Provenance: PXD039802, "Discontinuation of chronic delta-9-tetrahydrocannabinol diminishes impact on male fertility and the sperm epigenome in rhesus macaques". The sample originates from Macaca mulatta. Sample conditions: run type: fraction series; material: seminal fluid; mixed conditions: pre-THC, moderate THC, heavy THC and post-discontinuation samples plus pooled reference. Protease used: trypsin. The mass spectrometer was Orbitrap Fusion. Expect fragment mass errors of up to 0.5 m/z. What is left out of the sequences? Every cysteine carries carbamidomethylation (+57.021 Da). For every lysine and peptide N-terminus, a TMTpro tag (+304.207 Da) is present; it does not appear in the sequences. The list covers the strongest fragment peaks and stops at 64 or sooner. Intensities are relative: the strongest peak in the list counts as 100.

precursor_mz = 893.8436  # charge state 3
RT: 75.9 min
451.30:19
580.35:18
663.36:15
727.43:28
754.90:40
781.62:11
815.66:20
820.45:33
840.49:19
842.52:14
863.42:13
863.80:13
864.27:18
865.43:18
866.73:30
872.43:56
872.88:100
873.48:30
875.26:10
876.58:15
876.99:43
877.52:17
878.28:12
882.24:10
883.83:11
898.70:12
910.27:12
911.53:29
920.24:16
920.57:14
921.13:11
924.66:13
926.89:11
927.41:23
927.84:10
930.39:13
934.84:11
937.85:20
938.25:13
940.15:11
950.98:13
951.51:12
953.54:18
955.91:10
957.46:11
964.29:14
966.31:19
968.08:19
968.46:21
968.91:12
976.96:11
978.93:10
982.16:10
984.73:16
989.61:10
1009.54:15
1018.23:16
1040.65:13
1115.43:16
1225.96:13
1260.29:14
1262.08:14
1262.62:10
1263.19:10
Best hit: IKVTTNQDMLSIM[Oxidation]EK
Conf.: near certain, 99%
PTMs: oxidation on M13 | Calculated mass: 2678.5168 Da | Error: -2.9 ppm | Share of listed intensity explained: 24%
Assignments: y1 at 451.30; y2 at 580.35; y3 at 727.43; y4 at 840.49; y5 at 927.41; y6 at 1040.65; y11++ at 815.66; b8++ at 754.90; b9++ at 820.45; b10++ at 876.99; b11++ at 920.57; b12++ at 976.96